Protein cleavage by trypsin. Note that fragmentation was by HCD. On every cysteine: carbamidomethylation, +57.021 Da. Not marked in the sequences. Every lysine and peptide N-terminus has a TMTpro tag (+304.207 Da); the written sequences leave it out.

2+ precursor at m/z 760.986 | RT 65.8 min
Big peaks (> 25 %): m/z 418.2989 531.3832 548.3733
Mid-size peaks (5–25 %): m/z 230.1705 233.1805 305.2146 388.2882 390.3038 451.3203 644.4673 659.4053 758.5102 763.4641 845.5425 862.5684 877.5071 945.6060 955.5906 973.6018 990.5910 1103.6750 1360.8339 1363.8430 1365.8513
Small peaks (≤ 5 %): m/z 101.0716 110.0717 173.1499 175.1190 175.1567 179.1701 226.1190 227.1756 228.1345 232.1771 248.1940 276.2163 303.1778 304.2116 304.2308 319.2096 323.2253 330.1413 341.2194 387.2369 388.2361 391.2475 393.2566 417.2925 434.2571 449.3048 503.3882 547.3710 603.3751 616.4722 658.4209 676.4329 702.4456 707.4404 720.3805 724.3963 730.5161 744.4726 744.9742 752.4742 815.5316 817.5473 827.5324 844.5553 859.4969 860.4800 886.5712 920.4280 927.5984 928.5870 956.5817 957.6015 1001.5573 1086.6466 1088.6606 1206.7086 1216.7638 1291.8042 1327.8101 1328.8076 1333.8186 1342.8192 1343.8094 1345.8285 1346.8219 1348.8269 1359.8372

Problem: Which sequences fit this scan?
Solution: LLINSQPK (firm, 99%)

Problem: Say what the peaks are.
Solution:
Q immonium: 101.0716
int(QP): 226.1190
int(LI): 227.1756
int(IN): 228.1345
whole tag: 305.2146
int(NSQ): 330.1413
int(LIN): 341.2194
a1: 390.3038
b1: 418.2989
y1: 451.3203
a2: 503.3882
b2: 531.3832
y2: 548.3733
a3: 616.4722
b3: 644.4673
y3-H2O: 658.4209
y3-NH3: 659.4053
y3: 676.4329
a4: 730.5161
precursor-NH3++: 752.4742
b4: 758.5102
y4: 763.4641
a5: 817.5473
b5-H2O: 827.5324
b5: 845.5425
y5-H2O: 859.4969
y5-NH3: 860.4800
y5: 877.5071
a6: 945.6060
b6-H2O: 955.5906
b6-NH3: 956.5817
b6: 973.6018
y6: 990.5910
y7-NH3: 1086.6466
y7: 1103.6750

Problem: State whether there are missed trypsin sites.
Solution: The peptide contains none.